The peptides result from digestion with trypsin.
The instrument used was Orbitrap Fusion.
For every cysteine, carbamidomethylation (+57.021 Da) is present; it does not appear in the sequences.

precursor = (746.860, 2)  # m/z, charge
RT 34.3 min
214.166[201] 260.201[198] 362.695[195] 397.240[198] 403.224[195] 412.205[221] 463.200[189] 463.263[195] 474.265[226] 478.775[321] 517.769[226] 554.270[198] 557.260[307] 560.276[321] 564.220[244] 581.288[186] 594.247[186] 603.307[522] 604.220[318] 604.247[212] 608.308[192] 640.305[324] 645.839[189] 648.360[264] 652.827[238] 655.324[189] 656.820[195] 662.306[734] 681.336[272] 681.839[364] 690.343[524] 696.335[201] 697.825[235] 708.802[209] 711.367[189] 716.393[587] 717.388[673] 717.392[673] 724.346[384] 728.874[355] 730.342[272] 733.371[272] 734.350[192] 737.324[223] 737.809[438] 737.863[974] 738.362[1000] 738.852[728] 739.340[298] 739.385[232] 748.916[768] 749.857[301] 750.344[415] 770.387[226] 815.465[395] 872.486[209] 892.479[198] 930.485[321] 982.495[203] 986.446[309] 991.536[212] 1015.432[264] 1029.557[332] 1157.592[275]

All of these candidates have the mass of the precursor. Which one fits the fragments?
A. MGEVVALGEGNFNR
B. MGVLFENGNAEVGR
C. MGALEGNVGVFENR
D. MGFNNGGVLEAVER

Select D (MGFNNGGVLEAVER).

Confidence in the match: 0.99
Annotation: 403.224 is y3, 474.265 is y4, 564.220 is b5, 603.307 is y5, 604.220 is b6-17, 652.827 is y12^2+, 681.336 is y13^2+, 681.839 is y13^2+ 13C, 716.393 is y6, 737.863 is parent-18^2+, 738.362 is parent-17^2+, 815.465 is y7, 872.486 is y8, 1157.592 is y11